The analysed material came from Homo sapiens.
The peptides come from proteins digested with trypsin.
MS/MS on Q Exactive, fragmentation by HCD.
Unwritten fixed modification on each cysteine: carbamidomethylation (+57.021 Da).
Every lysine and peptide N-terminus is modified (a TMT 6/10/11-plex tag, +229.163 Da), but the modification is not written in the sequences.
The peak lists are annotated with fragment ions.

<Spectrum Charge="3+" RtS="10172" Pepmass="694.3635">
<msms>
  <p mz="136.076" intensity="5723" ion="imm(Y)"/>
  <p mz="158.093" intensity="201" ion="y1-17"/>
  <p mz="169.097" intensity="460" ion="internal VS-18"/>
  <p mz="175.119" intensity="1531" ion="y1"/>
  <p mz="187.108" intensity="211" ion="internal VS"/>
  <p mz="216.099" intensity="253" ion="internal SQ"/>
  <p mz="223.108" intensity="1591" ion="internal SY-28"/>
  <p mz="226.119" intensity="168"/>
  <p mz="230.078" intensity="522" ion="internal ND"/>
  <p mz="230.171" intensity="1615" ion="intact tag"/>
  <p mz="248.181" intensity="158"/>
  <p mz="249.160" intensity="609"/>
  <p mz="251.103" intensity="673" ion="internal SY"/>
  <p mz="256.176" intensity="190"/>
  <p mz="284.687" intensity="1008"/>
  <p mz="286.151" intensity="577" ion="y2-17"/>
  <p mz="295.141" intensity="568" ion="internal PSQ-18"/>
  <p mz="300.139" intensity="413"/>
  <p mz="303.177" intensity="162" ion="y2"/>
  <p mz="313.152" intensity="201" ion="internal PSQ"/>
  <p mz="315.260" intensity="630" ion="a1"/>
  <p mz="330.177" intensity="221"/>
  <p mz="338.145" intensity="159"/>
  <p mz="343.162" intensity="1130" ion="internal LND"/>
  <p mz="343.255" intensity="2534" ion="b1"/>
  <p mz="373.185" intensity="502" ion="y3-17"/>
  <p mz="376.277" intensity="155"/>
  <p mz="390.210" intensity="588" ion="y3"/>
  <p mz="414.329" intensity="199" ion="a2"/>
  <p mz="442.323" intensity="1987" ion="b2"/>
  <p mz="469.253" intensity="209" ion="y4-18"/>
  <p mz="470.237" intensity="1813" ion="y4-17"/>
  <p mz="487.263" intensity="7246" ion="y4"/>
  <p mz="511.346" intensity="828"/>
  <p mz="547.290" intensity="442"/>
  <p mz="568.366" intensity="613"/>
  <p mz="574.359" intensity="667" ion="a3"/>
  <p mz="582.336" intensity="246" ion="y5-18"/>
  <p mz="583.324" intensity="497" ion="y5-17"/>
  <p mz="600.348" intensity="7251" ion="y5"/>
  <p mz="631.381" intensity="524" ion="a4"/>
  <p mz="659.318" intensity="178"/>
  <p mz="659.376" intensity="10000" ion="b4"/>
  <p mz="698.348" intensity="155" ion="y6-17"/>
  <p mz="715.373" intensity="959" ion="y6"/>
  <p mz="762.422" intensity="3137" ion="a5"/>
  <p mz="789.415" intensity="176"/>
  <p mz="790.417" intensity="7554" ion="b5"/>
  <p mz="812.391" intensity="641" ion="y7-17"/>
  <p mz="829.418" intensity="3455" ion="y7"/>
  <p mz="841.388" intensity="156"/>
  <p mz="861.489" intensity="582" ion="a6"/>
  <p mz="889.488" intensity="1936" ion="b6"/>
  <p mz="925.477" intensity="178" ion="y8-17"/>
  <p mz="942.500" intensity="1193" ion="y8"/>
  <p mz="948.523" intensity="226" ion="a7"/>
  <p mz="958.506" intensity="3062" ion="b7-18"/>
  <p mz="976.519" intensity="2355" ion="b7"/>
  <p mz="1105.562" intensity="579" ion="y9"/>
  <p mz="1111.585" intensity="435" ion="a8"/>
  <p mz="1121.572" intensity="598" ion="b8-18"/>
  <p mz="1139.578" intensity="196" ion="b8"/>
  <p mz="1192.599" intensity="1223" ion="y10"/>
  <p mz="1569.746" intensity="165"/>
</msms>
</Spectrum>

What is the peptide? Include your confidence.
1. LVCGMVSYLNDLPSQR: near certain

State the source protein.
Peroxisomal acyl-coenzyme A oxidase 1 (ACOX1, Q15067), residues 447 to 462.

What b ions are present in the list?
b1, b2, b4, b5, b6, b7 and b8.